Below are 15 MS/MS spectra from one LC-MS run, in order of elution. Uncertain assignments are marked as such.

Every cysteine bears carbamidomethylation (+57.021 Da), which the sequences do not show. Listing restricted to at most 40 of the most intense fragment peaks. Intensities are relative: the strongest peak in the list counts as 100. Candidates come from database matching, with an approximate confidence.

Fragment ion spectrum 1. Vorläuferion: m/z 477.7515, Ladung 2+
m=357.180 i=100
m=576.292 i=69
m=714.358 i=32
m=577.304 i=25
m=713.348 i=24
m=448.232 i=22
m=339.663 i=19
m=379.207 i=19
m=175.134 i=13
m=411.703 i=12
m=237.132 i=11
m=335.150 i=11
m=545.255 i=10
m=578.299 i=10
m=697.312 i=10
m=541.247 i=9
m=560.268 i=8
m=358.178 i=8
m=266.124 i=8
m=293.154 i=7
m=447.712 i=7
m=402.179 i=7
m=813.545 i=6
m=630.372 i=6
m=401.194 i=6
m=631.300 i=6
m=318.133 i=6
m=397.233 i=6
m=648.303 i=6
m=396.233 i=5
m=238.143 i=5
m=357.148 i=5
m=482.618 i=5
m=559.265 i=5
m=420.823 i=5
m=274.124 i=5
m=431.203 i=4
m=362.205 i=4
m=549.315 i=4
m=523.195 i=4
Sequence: AAVHQLCR (0.98)
PTMs: only the fixed ones
Formula: C39H67N15O11S
Measured neutral mass: 953.488 Da
Residues the ladder does not order: A1-V3, C7-R8
Interpreted peaks: internal-VH (237.132), internal-HQ (266.124), y2 (335.150), y5(2+) (357.180), b4 (379.207), internal-QLC (402.179), y3-NH3 (431.203), y3 (448.232), y4-NH3 (559.265), y4 (576.292), y5 (713.348)

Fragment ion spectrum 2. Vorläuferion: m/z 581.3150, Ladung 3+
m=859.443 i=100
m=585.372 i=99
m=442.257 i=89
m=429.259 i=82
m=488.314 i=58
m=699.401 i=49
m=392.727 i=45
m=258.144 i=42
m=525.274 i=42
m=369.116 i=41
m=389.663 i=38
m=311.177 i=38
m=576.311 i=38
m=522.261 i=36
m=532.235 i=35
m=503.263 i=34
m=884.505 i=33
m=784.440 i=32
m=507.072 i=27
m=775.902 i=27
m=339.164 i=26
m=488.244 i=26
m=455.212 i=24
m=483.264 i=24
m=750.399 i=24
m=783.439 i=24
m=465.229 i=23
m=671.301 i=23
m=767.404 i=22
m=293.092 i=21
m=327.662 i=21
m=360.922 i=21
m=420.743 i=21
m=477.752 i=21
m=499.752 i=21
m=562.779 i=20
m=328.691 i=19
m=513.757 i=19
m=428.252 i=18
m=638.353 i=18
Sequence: RKELEQVCNPIISR (0.90)
PTMs: only the fixed ones
Formula: C73H128N24O23S
Measured neutral mass: 1740.923 Da
Residues the ladder does not order: R1-E5, I11-R14
Interpreted peaks: internal-KE (258.144), b5(2+) (328.691), b6(2+) (392.727), b7(2+) (442.257), y4 (488.314), b8-NH3(2+) (513.757), b8(2+) (522.261), y5 (585.372), b5-H2O (638.353), y6 (699.401), b6-NH3 (767.404), b13-NH3(2+) (775.902), b6 (784.440), y7 (859.443)

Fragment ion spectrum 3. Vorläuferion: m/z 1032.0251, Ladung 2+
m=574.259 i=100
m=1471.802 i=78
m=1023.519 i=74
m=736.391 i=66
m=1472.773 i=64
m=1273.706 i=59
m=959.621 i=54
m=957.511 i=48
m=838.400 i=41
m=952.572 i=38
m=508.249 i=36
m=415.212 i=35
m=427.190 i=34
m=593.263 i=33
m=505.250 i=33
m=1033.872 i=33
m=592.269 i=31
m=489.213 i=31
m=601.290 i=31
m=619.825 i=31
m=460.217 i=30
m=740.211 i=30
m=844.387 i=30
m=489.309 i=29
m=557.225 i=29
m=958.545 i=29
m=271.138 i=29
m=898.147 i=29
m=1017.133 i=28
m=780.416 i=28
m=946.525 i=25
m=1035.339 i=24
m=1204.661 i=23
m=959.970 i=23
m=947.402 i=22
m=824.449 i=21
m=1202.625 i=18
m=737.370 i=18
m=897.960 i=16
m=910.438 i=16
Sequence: GNVFSSPTASGTPNKETAGLK (0.90)
PTMs: none
Formula: C88H143N25O32
Measured neutral mass: 2062.036 Da
Residues the ladder does not order: G1-V3, F4-S5, P7-A9, S10-E16, A18-K21
Interpreted peaks: b3 (271.138), y5 (489.309), b5 (505.250), b6-H2O (574.259), b6 (592.269), y15(2+) (736.391), b17(2+) (838.400), b9-NH3 (844.387), prec-NH3(2+) (1023.519), y12 (1202.625), y15 (1471.802)

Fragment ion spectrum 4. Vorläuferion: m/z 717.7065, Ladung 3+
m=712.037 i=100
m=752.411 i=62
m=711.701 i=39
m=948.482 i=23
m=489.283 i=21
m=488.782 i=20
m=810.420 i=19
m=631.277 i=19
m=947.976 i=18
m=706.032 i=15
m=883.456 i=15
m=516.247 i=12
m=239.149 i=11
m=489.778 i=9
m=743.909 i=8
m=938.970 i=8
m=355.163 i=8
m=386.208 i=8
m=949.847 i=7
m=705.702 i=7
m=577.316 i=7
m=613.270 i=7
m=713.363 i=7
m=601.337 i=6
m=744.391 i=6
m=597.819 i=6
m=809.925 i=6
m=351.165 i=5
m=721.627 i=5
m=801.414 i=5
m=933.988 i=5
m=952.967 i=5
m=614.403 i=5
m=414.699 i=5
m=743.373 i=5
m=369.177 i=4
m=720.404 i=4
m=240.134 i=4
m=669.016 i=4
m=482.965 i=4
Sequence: QKEFDPTITDASLSLSSRR (0.90)
PTMs: none
Formula: C91H151N27O33
Measured neutral mass: 2150.098 Da
Residues the ladder does not order: Q1-K2, P6-D10, A11-R19
Interpreted peaks: b2-H2O (239.149), b2-NH3 (240.134), b3-NH3 (369.177), b3 (386.208), b7-H2O(2+) (414.699), y9(2+) (488.782), y9(2+) M+1 (489.283), b4-NH3 (516.247), y5-NH3 (601.337), b5-NH3 (631.277), prec-H2O(3+) (711.701), prec-NH3(3+) (712.037), y14-NH3(2+) (743.909), y14(2+) (752.411), y15-NH3(2+) (801.414), y15(2+) (809.925), y16(2+) (883.456), y17-H2O(2+) (938.970), y17(2+) (947.976), y17(2+) M+1 (948.482)

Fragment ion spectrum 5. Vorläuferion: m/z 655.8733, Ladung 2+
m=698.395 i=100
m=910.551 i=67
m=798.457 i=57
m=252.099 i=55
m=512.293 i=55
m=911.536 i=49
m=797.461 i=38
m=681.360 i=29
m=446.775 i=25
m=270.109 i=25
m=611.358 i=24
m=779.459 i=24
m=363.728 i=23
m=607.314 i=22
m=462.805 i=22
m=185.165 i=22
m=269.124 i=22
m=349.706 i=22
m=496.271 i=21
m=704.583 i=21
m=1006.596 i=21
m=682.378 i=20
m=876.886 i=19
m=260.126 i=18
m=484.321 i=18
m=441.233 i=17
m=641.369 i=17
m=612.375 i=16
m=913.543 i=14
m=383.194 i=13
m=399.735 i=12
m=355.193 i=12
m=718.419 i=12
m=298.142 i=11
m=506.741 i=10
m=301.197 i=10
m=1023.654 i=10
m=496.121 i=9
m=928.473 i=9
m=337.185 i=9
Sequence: EASIIVSVLHSR (0.90)
PTMs: none
Formula: C57H99N17O18
Measured neutral mass: 1309.732 Da
Residues the ladder does not order: E1-I4, L9-R12
Interpreted peaks: a3 (260.126), b3-H2O (270.109), y6(2+) (349.706), b4-H2O (383.194), y8-H2O(2+) (446.775), b5-H2O (496.271), y4 (512.293), y5 (611.358), y6-NH3 (681.360), b7-H2O (682.378), y6 (698.395), y7-H2O (779.459), y7 (797.461), y8 (910.551), y9-NH3 (1006.596)

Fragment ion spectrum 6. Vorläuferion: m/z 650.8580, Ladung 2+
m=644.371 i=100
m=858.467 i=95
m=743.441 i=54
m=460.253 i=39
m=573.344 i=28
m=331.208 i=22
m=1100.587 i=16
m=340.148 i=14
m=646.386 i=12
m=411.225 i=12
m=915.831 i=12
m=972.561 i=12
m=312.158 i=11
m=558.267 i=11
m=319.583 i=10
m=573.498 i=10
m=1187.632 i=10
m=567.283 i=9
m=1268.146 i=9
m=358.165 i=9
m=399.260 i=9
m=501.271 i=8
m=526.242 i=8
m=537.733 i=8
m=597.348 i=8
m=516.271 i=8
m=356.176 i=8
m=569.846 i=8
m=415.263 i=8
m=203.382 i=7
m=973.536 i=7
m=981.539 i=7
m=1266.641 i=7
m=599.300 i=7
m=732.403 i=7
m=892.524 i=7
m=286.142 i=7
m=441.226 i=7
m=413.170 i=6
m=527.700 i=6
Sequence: LSEIDVALEGVR (0.99)
PTMs: none
Formula: C56H97N15O20
Measured neutral mass: 1299.701 Da
Residues the ladder does not order: E3-I4, G10-R12
Interpreted peaks: b3-H2O (312.158), y3 (331.208), y4 (460.253), b5 (558.267), y5 (573.344), y6 (644.371), y7 (743.441), y8 (858.467), y10 (1100.587), y11 (1187.632)

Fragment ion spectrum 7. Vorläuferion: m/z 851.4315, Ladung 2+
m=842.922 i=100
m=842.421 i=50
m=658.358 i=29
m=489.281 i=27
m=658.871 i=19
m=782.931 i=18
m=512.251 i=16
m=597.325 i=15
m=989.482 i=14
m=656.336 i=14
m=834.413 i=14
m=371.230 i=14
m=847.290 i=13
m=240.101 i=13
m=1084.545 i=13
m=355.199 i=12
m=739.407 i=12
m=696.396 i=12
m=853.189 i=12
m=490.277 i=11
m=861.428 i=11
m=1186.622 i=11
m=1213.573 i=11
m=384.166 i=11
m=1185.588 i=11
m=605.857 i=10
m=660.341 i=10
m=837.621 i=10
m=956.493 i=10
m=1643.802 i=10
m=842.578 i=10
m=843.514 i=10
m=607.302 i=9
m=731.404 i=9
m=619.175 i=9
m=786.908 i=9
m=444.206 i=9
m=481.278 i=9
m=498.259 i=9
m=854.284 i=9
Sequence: EQELREWIEGVTGR (0.90)
PTMs: none
Formula: C73H116N22O25
Protein: Calponin-1 (CNN1, Q7YRL2)
Measured neutral mass: 1700.848 Da
Residues the ladder does not order: Q2-E3, L4-R5, E6-W7, G10-R14
Interpreted peaks: b2-H2O (240.101), y5 (489.281), b9(2+) (607.302), b5 (656.336), y11(2+) (658.358), y7 (731.404), y13(2+) (786.908), prec-H2O(2+) (842.421), prec-NH3(2+) (842.922), b8 (1084.545), y10-NH3 (1185.588), b9 (1213.573)

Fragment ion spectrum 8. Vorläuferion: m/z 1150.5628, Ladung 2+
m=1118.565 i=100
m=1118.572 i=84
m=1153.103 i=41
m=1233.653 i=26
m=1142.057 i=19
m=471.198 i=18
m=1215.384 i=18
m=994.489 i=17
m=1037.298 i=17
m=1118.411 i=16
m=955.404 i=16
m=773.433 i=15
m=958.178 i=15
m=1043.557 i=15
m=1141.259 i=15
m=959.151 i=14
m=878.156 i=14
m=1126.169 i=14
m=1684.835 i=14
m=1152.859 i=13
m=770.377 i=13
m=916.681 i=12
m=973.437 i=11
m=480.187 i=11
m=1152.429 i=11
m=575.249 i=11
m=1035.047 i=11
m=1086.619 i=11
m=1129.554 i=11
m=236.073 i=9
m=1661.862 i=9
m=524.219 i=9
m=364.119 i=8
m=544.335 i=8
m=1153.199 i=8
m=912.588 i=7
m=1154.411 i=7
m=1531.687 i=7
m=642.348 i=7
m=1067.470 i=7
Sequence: TDM(+15.99)FQTVDLFEGKDLAAVQR (0.60); else something unlisted (0.40)
Measured neutral mass: 2299.111 Da
Interpreted peaks: b3 (364.119), b5-CH4SO (575.249), b9 (1067.470), prec-CH4SO(2+) (1118.565), prec-NH3(2+) (1142.057), y11 (1233.653), y15 (1661.862)

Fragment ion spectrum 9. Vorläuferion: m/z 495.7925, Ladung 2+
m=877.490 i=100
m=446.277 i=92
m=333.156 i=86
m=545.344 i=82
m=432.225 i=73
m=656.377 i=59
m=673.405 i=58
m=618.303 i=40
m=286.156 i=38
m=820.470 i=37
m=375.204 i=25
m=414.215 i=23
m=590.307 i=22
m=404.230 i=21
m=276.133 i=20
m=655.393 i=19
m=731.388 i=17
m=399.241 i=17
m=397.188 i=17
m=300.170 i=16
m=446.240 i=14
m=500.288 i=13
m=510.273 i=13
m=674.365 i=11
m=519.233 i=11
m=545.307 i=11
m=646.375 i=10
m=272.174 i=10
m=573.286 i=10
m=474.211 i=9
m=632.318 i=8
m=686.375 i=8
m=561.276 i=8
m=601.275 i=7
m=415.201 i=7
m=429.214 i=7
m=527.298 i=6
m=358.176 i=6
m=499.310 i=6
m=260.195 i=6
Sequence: LGFQVWLK (0.99)
PTMs: none
Formula: C50H75N11O10
Measured neutral mass: 989.570 Da
Residues the ladder does not order: L7-K8
Interpreted peaks: y2 (260.195), internal-FQ (276.133), internal-VW (286.156), b3-H2O (300.170), internal-GFQ (333.156), internal-FQV (375.204), internal-VWL (399.241), internal-QVW (414.215), b4-NH3 (429.214), internal-GFQV (432.225), b4 (446.240), y3 (446.277), b5-H2O (527.298), b5 (545.307), y4 (545.344), y5-NH3 (656.377), y5 (673.405), b6 (731.388), y6 (820.470), y7 (877.490)

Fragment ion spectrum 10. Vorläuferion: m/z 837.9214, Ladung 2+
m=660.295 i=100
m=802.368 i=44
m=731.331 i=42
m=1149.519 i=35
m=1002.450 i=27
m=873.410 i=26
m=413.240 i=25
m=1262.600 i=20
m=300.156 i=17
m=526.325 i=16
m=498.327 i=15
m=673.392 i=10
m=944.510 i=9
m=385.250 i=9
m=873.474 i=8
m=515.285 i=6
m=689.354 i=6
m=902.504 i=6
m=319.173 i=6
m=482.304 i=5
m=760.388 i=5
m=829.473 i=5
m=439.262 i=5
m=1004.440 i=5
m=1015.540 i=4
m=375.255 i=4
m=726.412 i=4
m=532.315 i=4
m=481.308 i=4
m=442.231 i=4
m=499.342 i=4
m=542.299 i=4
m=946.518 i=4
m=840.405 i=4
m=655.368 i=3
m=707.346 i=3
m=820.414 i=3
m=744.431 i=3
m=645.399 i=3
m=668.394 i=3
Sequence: GELLLFEAAAPEDSGR (0.99)
PTMs: none
Formula: C73H115N19O26
Measured neutral mass: 1673.828 Da
Residues the ladder does not order: G1-L3, P11-D13, S14-R16
Interpreted peaks: b3 (300.156), y3 (319.173), b4 (413.240), a5 (498.327), b5 (526.325), a6 (645.399), y6 (660.295), b6 (673.392), y7 (731.331), y8 (802.368), y9 (873.410), b8 (873.474), b9 (944.510), y10 (1002.450), b10 (1015.540), y11 (1149.519), y12 (1262.600)

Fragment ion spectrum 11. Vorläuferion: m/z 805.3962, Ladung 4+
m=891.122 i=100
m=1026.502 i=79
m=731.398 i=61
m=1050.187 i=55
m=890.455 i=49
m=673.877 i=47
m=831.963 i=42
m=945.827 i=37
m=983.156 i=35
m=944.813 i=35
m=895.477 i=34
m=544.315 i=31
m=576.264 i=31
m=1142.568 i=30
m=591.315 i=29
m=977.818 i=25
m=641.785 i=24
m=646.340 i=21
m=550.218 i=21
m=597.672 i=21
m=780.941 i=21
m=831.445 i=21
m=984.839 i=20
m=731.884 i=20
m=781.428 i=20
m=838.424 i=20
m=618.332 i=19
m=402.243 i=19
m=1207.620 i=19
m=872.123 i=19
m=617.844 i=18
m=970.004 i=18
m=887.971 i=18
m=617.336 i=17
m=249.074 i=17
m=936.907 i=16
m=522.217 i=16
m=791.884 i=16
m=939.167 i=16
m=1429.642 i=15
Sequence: AAEDYGVTKTDMFQTVDLFEGKDLAAVQR (0.99)
PTMs: none
Formula: C141H220N36O48S
Measured neutral mass: 3217.556 Da
Residues the ladder does not order: A1-E3, G6-V7, T8-K9, T10-D11, T15-V16, F19-L24, V27-R29
Interpreted peaks: y3 (402.243), a5 (522.217), y5 (544.315), b5 (550.218), b11(2+) (576.264), y11(2+) (617.336), b12(2+) (641.785), y17(3+) (646.340), y12(2+) (673.877), y13(2+) (731.398), y15(2+) (831.445), y22(3+) (838.424), y24(3+) (890.455), y16(2+) (895.477), b17(2+) (936.907), y25(3+) (944.813), y26(3+) (983.156), y20(2+) (1142.568), b13 (1429.642)

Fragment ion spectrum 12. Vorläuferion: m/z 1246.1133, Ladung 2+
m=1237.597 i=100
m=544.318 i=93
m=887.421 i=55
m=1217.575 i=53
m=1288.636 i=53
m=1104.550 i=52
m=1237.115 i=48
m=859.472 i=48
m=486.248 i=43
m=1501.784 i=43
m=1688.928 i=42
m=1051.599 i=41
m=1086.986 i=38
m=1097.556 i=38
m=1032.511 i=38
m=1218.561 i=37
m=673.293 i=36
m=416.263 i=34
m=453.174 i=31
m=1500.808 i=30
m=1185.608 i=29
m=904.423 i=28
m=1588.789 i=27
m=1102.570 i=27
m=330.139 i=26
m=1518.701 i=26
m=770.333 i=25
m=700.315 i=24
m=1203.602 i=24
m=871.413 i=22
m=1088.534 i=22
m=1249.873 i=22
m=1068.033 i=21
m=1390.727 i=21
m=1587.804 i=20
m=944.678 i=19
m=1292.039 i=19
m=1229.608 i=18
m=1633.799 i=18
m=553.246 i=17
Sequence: VSNGAGTMSVSLVADENPFAQGALR (0.90)
PTMs: none
Formula: C105H171N31O37S
Measured neutral mass: 2490.212 Da
Residues the ladder does not order: V1-V10, P18-A20, G22-R25
Interpreted peaks: internal-SNGA (330.139), y4 (416.263), y5 (544.318), b8-H2O (700.315), y8 (859.472), b10 (904.423), y10 (1102.570), b12 (1104.550), b13-H2O (1185.608), b13 (1203.602), y11 (1217.575), prec-H2O(2+) (1237.115), prec-NH3(2+) (1237.597), y12 (1288.636), y14 (1500.808), b16 (1518.701), y15 (1587.804)

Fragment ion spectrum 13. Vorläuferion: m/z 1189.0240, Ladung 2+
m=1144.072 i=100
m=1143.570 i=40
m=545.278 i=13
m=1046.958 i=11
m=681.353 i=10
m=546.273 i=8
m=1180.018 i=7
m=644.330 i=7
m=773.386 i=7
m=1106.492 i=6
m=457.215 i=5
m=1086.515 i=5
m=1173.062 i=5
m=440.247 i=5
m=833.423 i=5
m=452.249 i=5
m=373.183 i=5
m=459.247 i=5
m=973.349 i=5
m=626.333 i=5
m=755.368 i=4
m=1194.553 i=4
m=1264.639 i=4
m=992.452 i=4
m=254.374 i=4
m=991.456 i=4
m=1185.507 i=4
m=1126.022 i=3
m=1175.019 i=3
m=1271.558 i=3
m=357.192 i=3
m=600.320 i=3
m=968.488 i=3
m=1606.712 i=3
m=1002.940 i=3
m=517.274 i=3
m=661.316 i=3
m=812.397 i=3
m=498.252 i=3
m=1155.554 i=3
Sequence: WVSTAVESMDWDSAMQTGFTK (0.90)
PTMs: none
Formula: C104H153N25O35S2
Protein: Heme binding protein 2 (HEBP2, A0AC11B6E2)
Measured neutral mass: 2376.033 Da
Residues the ladder does not order: W1-S3, T4-A5, S8-M9, W11-A14, Q16-T17, G18-K21
Interpreted peaks: b3 (373.183), y4 (452.249), a5 (517.274), b5 (545.278), b6-H2O (626.333), b6 (644.330), y6 (681.353), b7-H2O (755.368), b7 (773.386), y7 (812.397), b9 (991.456), b9 M+1 (992.452), y18(2+) (1002.940), b10 (1106.492), prec-H2O(2+) (1180.018), y11 (1271.558)

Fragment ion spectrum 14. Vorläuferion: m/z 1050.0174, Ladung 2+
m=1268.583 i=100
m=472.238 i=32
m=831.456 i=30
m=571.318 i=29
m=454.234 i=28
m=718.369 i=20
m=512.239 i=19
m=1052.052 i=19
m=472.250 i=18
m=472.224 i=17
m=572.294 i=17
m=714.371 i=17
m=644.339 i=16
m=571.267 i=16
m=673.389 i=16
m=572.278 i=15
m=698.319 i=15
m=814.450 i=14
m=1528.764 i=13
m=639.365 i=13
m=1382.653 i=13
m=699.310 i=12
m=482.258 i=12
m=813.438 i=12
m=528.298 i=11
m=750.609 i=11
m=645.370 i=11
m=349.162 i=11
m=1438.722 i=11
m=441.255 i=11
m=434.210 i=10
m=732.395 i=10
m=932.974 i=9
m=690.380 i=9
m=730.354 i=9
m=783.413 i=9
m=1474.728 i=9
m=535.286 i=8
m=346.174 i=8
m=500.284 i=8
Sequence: ASVVDVFLPGSSEIWYDSK (0.90)
PTMs: none
Formula: C97H143N21O31
Measured neutral mass: 2098.020 Da
Residues the ladder does not order: A1-D5, P9-I14, Y16-K19
Interpreted peaks: b5-H2O (454.234), b5 (472.238), y4 (512.239), b6 (571.318), a7 (690.380), y5 (698.319), b7 (718.369), b8-H2O (813.438), b8 (831.456), y11 (1268.583)

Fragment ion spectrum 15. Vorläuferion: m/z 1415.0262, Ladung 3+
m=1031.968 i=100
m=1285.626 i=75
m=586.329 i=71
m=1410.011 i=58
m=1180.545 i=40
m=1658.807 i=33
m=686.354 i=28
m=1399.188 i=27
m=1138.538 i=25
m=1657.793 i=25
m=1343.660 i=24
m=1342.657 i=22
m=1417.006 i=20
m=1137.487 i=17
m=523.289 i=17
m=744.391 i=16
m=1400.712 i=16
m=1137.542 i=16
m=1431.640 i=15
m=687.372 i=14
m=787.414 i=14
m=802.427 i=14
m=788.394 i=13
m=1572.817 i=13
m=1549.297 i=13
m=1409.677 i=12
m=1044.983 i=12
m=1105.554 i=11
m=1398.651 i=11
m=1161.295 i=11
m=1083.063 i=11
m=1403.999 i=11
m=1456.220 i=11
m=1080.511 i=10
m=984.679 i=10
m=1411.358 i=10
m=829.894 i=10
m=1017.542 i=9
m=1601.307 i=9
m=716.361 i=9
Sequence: (-17.03)-QGQIIYTWQGAQSTQDEVAASAILTAQLDEELGGTPVQSR (0.60); else something unlisted (0.40)
Measured neutral mass: 4242.057 Da
Interpreted peaks: b5 (523.289), y5 (586.329), b6 (686.354), y6 (687.372), y7 (744.391), b7 (787.414), y22-NH3(2+) (1105.554), y25(2+) (1285.626), y13 (1400.712)

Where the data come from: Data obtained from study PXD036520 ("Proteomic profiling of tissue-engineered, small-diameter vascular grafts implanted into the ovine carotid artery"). The biological material was derived from Ovis aries. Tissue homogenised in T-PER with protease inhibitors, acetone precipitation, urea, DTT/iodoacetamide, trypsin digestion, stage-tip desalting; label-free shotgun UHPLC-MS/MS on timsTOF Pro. Protease used: trypsin. Source instrument: timsTOF Pro.